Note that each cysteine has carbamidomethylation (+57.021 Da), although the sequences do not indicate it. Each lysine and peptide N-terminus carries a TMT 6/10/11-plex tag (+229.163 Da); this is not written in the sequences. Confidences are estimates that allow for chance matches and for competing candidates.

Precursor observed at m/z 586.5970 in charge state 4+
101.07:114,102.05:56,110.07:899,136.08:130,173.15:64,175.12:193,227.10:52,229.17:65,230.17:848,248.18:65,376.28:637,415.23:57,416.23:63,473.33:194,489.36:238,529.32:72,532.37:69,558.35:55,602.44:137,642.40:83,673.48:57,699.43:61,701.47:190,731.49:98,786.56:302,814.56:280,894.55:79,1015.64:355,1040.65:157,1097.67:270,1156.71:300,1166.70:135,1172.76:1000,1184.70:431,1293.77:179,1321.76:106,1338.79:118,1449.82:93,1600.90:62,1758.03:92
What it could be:
- KNIPEGSHQYELLK (0.99)
Calculated monoisotopic mass: 2342.3567 Da | Intensity explained: 69% | Bond coverage: 11 of 13 | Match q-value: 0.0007 | Residues whose order the peaks leave open: K1-N2, P4-E5
Peak identities: 101.07 is imm Q | 102.05 is imm E | 110.07 is imm H | 136.08 is imm Y | 227.10 is int. PE | 230.17 is cleaved tag | 376.28 is y1 | 416.23 is y8+++ | 489.36 is y2 | 602.44 is y3 | 673.48 is a2 | 701.47 is b2 | 731.49 is y4 | 786.56 is a3 | 814.56 is b3 | 894.55 is y5 | 1040.65 is b5 | 1097.67 is b6 | 1156.71 is a7 | 1166.70 is b7-H2O | 1184.70 is b7 | 1293.77 is a8 | 1321.76 is b8 | 1449.82 is b9

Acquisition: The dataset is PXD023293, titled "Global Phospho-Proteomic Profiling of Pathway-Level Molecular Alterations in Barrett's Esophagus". Sample species: Homo sapiens. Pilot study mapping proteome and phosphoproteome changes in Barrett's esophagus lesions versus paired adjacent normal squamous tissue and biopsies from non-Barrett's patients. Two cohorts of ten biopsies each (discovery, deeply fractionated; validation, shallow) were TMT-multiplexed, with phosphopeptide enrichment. Experimental condition: material: esophageal biopsy; multiplexed: Barrett's esophagus, paired adjacent normal and non-Barrett's control biopsies. Proteins were proteolysed with trypsin. Measured on Q Exactive HF-X. Fragment peaks have been charge-reduced to 1+ wherever their charge could be determined.